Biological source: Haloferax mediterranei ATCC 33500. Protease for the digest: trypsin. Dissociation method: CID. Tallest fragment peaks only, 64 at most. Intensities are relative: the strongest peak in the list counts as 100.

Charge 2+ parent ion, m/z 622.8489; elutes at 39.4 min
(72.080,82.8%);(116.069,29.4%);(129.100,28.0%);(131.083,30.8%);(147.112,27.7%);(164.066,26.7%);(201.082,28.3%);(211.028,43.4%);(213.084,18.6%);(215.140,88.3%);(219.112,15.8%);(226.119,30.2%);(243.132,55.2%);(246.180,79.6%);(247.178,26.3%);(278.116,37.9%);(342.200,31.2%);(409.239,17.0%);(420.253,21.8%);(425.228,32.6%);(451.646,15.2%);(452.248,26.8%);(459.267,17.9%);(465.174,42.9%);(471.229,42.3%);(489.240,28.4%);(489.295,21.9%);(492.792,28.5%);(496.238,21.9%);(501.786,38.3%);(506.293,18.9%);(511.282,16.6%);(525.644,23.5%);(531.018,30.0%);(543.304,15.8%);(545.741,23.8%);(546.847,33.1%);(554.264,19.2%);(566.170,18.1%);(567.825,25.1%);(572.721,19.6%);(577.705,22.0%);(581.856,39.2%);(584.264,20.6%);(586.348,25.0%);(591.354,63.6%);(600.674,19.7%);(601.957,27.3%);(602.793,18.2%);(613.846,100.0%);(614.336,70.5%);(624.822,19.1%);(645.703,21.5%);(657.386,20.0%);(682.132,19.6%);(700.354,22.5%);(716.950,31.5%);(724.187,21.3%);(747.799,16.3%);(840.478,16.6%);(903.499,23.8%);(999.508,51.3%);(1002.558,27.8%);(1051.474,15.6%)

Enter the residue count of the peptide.
Its length is 11 residues.

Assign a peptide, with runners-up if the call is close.
ELVM(+15.99)VAKPDVK (confident)

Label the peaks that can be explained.
imm V	72.080
y1-H2O	129.100
y1	147.112
int PD	213.084
a2	215.140
b2	243.132
y2	246.180
b3	342.200
y8-CH4SO^2	420.253
y8^2	452.248
b4-H2O	471.229
b4	489.240
y9^2	501.786
y5	586.348
precursor-H2O^2	613.846
precursor-NH3^2	614.336
y6	657.386
y8	903.499
b9	999.508
y9	1002.558

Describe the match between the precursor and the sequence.
Referenced to the computed m/z of 622.8496, the error is -1.1 ppm.

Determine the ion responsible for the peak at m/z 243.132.
The signal at m/z 243.132 is annotated b2: the first 2 residues (EL), charge 1+.

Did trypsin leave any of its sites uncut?
None were missed.